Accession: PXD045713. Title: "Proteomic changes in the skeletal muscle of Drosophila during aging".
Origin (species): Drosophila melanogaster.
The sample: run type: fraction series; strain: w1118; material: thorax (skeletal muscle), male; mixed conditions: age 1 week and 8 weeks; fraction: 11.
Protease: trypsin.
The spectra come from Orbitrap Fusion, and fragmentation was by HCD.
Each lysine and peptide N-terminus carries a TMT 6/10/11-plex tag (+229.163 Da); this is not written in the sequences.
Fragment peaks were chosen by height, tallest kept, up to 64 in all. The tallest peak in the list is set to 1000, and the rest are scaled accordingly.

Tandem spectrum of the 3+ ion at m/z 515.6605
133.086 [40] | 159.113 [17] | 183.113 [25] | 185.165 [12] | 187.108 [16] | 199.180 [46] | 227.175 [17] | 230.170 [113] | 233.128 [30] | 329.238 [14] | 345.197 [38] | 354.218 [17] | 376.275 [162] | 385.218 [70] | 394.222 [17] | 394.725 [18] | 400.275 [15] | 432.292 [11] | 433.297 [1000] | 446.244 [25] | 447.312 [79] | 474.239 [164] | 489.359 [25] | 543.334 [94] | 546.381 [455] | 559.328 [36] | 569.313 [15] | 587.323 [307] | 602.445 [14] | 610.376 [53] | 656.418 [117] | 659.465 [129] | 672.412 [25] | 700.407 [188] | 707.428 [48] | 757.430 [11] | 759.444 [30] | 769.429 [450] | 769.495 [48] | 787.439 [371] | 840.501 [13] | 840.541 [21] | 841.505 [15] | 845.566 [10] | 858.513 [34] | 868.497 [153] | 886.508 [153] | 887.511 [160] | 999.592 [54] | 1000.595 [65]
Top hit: DELLSVLLGK (prob. 0.99)
Bonds covered: 9 of 9
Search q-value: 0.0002
Residues the ladder does not order: none
Explained peaks:
433.297 y2
546.381 y3
769.429 b5-H2O
787.439 b5
587.323 b3
700.407 b4
474.239 b2
376.275 y1
887.511 b6 13C
868.497 b6-H2O
886.508 b6
659.465 y4
230.170 intact tag
1000.595 b7 13C
999.592 b7
199.180 int(LL-CO)
345.197 b1
559.328 a3
858.513 a6
759.444 a5
672.412 a4
446.244 a2
227.175 int(LL)
159.113 int(SV-CO)
187.108 int(SV)
569.313 b3-H2O
845.566 y6